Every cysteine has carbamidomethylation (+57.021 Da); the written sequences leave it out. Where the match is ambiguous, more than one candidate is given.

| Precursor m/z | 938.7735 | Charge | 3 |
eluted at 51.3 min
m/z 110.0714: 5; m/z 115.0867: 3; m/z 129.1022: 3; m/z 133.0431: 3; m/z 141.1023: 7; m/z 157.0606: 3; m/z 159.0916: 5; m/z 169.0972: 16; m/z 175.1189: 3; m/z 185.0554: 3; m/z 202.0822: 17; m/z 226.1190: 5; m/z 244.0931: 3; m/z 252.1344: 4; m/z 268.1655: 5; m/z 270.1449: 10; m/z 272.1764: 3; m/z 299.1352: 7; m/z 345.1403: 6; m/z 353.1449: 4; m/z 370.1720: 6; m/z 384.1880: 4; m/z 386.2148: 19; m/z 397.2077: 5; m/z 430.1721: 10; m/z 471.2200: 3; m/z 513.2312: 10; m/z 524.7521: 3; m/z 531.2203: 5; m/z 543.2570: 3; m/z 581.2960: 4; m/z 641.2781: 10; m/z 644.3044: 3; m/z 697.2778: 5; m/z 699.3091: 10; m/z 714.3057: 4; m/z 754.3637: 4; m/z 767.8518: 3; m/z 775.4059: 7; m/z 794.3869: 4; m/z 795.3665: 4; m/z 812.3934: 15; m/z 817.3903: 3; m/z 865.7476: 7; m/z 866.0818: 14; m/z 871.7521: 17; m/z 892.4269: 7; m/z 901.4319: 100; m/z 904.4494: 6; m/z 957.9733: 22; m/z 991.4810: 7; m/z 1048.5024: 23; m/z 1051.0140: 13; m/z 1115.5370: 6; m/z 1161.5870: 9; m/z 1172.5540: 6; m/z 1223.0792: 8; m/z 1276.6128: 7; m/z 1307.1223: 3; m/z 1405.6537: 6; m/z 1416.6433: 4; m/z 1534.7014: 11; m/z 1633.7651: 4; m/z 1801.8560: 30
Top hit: SNPATNEWIPAVEEDLGSESSSKPNR
Probability: 99%
Also possible: none
Modifications: none | Monoisotopic mass: 2813.3104 Da | Error: -4.2 ppm | Matched intensity: 86% | Backbone bonds with an ion: 19 of 25 | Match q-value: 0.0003 | Neutral mass: 2813.299 Da | Stretches of unproven order: S1-N2, P10-A11, S20-K23, P24-N25
Ions assigned: y(17)(2+) at 901.43, y(17) at 1801.86, y(10) at 1048.50, y(18)(2+) at 957.97, y(3) at 386.21, y(24)(3+) at 871.75, b(2) at 202.08, internal PA at 169.10, y(19)(2+) at 1051.01, y(14) at 1534.70, internal PATNE at 513.23, internal PATNEW at 699.31, internal PAVEED at 641.28, internal PAT at 270.14, internal NEW at 430.17, y(11) at 1161.59, y(22)(2+) at 1223.08, y(7) at 775.41, y(9) at 991.48, y(12) at 1276.61, b(3) at 299.14, y(17)-H2O(2+) at 892.43, internal PA-CO at 141.10, b(4) at 370.17, y(21)(2+) at 1172.55, y(13) at 1405.65, y(8) at 904.45, internal TNE at 345.14, y(20)(2+) at 1115.54, internal PAVE at 397.21, internal PAV at 268.17, Imm-W at 159.09, b(7)-NH3 at 697.28, internal TNEW at 531.22, internal PAT-H2O at 252.13, y(11)(2+) at 581.30, b(4)-NH3 at 353.14, b(7) at 714.31, internal NPAT at 384.19, y(15) at 1633.77, b(2)-NH3 at 185.06, internal NEWI at 543.26, y(1) at 175.12, internal NE at 244.09, y(15)(2+) at 817.39, y(10)(2+) at 524.75, y(24)(2+) at 1307.12, b(5) at 471.22, y(14)(2+) at 767.85

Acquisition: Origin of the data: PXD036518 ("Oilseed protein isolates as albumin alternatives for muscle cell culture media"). Sample details: organism: Brassica napus; material: rapeseed protein isolate; extract: alkaline extraction, acid precipitation, soluble at pH 7.2, ultrafiltration 3 kDa. Enzyme: trypsin. Recorded with HCD fragmentation (instrument: Orbitrap Exploris 480).